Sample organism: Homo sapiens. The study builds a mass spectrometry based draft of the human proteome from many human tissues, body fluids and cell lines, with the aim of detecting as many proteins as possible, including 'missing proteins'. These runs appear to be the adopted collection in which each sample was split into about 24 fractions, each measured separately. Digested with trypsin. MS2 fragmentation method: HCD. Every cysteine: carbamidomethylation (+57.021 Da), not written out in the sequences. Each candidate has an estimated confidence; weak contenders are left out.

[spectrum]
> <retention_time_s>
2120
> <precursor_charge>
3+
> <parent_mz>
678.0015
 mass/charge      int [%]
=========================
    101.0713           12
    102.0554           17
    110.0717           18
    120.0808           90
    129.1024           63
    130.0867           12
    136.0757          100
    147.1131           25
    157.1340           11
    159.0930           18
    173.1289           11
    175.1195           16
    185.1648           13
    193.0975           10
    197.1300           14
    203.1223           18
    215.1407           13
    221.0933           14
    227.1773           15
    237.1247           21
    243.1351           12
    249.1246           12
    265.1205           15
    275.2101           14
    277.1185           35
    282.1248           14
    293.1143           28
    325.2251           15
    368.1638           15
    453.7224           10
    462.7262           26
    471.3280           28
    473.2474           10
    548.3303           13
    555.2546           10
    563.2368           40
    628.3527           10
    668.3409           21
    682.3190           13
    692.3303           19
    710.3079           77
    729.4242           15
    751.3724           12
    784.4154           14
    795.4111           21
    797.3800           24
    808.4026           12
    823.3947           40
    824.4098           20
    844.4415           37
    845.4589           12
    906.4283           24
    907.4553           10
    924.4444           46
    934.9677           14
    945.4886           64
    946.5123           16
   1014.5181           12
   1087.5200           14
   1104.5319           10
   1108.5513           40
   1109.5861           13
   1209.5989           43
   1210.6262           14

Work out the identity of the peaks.
147.1131 = y1 +K, 275.2101 = y2 +K, 471.3280 = y4 +PV, 729.4242 = y6 +EE, 844.4415 = y7 +D, 945.4886 = y8 +T, 473.2474 = y8(2+), 1108.5513 = y9 +Y, 1209.5989 = y10 +T, 563.2368 = b4, 282.1248 = b4(2+), 710.3079 = b5 +F, 823.3947 = b6 +I, 924.4444 = b7 +T, 462.7262 = b7(2+), 1087.5200 = b8 +Y, 129.1024 = y1-H2O, 130.0867 = y1-NH3, 906.4283 = b7-H2O, 453.7224 = b7-H2O(2+), 197.1300 = int PV, 215.1407 = int IT, 237.1247 = int TY-CO, 265.1205 = int TY, 325.2251 = int PVK, 102.0554 = E immonium, 120.0808 = F immonium, 136.0757 = Y immonium

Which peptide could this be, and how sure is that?
[Acetyl]-RGFCFITYTDEEPVKK [99%]

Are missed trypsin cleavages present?
After R1 and K15; 2 in total.

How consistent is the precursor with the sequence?
With a calculated m/z of 677.9997, the error comes to +2.7 ppm.